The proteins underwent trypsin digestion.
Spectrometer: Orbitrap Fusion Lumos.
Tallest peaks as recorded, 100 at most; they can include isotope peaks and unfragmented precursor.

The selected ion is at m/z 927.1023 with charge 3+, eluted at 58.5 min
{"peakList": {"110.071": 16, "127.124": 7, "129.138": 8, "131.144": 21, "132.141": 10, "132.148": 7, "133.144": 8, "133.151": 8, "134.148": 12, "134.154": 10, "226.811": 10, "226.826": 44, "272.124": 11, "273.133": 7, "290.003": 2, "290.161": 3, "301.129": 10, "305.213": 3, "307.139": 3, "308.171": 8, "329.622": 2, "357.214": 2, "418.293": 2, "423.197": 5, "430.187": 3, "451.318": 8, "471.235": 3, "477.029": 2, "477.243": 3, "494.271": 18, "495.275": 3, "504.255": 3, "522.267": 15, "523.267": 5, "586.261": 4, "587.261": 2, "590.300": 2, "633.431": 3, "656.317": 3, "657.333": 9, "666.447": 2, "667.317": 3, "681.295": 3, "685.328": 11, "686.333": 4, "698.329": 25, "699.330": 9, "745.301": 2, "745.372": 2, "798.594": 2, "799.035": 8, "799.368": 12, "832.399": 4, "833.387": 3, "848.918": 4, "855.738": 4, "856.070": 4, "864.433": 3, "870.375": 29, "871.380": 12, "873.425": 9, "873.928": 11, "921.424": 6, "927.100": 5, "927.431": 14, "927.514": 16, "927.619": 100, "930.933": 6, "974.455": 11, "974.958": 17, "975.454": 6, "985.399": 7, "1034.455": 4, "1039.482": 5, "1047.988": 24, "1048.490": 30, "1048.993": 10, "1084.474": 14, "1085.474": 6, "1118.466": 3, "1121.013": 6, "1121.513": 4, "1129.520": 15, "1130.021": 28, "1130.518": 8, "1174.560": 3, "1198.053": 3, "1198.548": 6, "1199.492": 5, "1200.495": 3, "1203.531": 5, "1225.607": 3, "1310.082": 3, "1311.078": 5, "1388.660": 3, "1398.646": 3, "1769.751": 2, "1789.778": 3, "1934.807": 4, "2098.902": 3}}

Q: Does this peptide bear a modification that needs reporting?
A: Yes, this peptide carries a TMTpro tag on K11.

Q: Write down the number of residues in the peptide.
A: 21 residues long.

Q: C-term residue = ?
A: It is arginine (R).

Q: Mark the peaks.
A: [(1048.490, "y15^2+ iso1"), (870.375, "y7"), (1130.021, "y16^2+ iso1"), (698.329, "y5"), (1047.988, "y15^2+"), (131.144, "reporter ion"), (494.271, "a5"), (974.958, "y14^2+ iso1"), (110.071, "imm(H)"), (1129.520, "y16^2+"), (522.267, "b5"), (1084.474, "y9"), (927.431, "parent^3+ iso1"), (871.380, "y7 iso1"), (134.148, "reporter ion"), (974.455, "y14^2+"), (685.328, "b6"), (272.124, "b3"), (873.928, "y12^2+ iso1"), (1048.993, "y15^2+ iso2"), (132.141, "reporter ion"), (134.154, "reporter ion"), (301.129, "int HY"), (699.330, "y5 iso1"), (657.333, "a6"), (873.425, "y12^2+"), (133.144, "reporter ion"), (308.171, "int GLH"), (129.138, "reporter ion"), (1130.518, "y16^2+ iso2"), (133.151, "reporter ion"), (273.133, "int HY-28"), (127.124, "reporter ion"), (132.148, "reporter ion"), (985.399, "y8"), (1121.013, "y16-17^2+"), (1085.474, "y9 iso1"), (921.424, "parent-17^3+"), (1198.548, "y17^2+ iso1"), (930.933, "y13^2+"), (975.454, "y14^2+ iso2"), (927.100, "parent^3+"), (523.267, "b5 iso1"), (1039.482, "y15-17^2+"), (1199.492, "y10"), (423.197, "int DGLH"), (832.399, "b7"), (855.738, "y19^3+"), (856.070, "y19^3+ iso1"), (1121.513, "y16-17^2+ iso1"), (686.333, "b6 iso1"), (1034.455, "b9"), (495.275, "a5 iso1"), (504.255, "b5-18"), (305.213, "whole tag"), (471.235, "int GLHY"), (667.317, "b6-18"), (1198.053, "y17^2+"), (681.295, "y5-17"), (1200.495, "y10 iso1")]

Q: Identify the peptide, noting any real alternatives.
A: VDGLHYFSDNK(tmtpro)DVDGDQTYMR
Certainty: 0.99